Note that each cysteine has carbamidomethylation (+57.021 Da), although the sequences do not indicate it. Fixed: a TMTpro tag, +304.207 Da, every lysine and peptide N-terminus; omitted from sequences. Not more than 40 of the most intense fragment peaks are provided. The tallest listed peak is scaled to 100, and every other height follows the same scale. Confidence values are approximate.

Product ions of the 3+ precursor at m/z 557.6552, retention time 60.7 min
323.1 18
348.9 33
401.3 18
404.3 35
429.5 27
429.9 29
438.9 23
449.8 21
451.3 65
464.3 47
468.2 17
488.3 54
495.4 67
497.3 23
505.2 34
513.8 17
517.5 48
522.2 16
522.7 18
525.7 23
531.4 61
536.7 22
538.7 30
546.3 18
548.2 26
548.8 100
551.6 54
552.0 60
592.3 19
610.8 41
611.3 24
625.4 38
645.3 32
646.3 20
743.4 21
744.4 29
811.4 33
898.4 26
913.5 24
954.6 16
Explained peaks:
- 401.3: y3 +LLR
- 488.3: y4 +S
- 625.4: y5 +H
- 348.9: y6²⁺ +A
- 811.4: y7 +D
- 898.4: y8 +S
- 449.8: y8²⁺
- 513.8: y9²⁺ +Q
- 404.3: b1 +V
- 517.5: b2 +L
- 645.3: b3 +Q
- 592.3: b8²⁺
- 552.0: parent-H2O³⁺
Assignment: VLQQSDAHSLLR
Assignment confidence: 99%
Modifications: only the fixed ones; Monoisotopic mass: 1669.9436 Da; Precursor mass error: +0.1 ppm; Matched intensity: 33%; Bonds covered: 9 of 11; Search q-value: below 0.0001; Protein: non-specific serine/threonine protein kinase (KY5_4074c, A0A291QBU3); Protein's organism: Streptomyces formicae; Residues whose order the peaks leave open: L10-R12

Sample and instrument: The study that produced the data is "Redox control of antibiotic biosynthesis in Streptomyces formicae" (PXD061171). The biological source of the sample is Streptomyces formicae. Experimental condition: material: whole-cell biomass; medium: SFM agar; time: 5 days growth. Protease: trypsin. Instrument and fragmentation method: Orbitrap Eclipse, CID. Fragment masses are of low resolution, good to about 0.5 m/z.